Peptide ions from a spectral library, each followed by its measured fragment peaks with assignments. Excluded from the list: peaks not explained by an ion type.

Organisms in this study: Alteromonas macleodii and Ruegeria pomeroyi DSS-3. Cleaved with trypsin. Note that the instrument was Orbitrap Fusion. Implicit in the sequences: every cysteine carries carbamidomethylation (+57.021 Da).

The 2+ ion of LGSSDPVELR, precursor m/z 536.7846
157.0605   4 "internal SS-H2O", 158.0920   3 "y1-NH3", 169.1332   3 "internal PV-CO", 171.1125   18 "b2", 175.0714   2 "internal SS", 175.1186   12 "y1",
197.1281   4 "internal PV", 203.0658   1 "internal SD", 240.1338   2 "b3-H2O", 258.1443   5 "b3", 271.1744   1 "y2-NH3", 272.0869   7 "internal SSD-H2O",
288.2024   17 "y2", 290.0977   2 "internal SSD", 307.1865   13 "y5^2+", 326.1706   4 "internal PVE", 327.1668   2 "b4-H2O", 347.1186   4 "internal GSSD",
364.6993   1 "y6^2+", 417.2450   6 "y3", 439.2564   1 "internal PVEL", 442.1927   4 "b5-H2O", 460.2033   3 "b5", 471.2379   2 "y9-H2O^2+",
527.7795   2 "parent-H2O^2+", 595.3574   1 "y5-H2O", 596.3392   3 "y5-NH3", 613.3653   100 "y5", 728.3915   10 "y6", 815.4236   9 "y7",
902.4559   13 "y8", 941.4658   4 "y9-H2O", 959.4765   28 "y9"
Reliability: 99%

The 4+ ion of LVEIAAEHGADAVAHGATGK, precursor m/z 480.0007
185.1301   7 "internal IA", 185.1646   100 "a2", 186.1234   32 "y2-H2O", 187.1086   6 "y2-NH3", 195.0883   9 "internal HG", 201.1226   15 "internal VE-CO",
204.1342   9 "y2", 209.1031   6 "internal AH", 213.1593   28 "b2", 215.1387   55 "internal EI-CO", 225.1234   6 "internal EI-H2O", 229.1170   12 "internal VE",
243.1331   8 "internal EI", 256.1649   6 "internal IAA", 266.1235   8 "internal HGA", 267.1078   6 "internal EH", 285.6526   16 "y6^2+", 305.1813   13 "y3",
321.1713   9 "y7^2+", 342.2044   7 "b3", 409.1817   7 "internal AAEH", 433.2402   35 "y5", 464.5605   9 "y15^3+", 570.2996   21 "y6",
596.2950   24 "y13^2+", 641.3338   25 "y7", 696.3350   7 "y15^2+", 696.8347   8 "y15^2+ isotope", 722.8542   6 "y16-H2O^2+", 731.8542   21 "y16^2+",
811.4387   7 "y9", 1054.5232   14 "y12"
Reliability: 99%

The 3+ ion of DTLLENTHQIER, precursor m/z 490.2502
158.0922   13 "y1-NH3", 175.1187   100 "y1", 189.0867   71 "a2", 199.0710   29 "b2-H2O", 217.0815   43 "b2", 304.1608   19 "y2",
312.1555   26 "b3-H2O", 341.6847   27 "y5^2+", 392.2072   13 "y6^2+", 417.2456   25 "y3", 440.7183   13 "y7-NH3^2+", 449.2302   27 "y7^2+",
504.7462   42 "y8-H2O^2+", 513.7514   34 "y8^2+", 545.3031   49 "y4", 570.2933   57 "y9^2+", 626.8342   15 "y10^2+", 682.3624   48 "y5",
783.4099   26 "y6", 897.4534   32 "y7", 1026.4948   31 "y8"
Reliability: 99%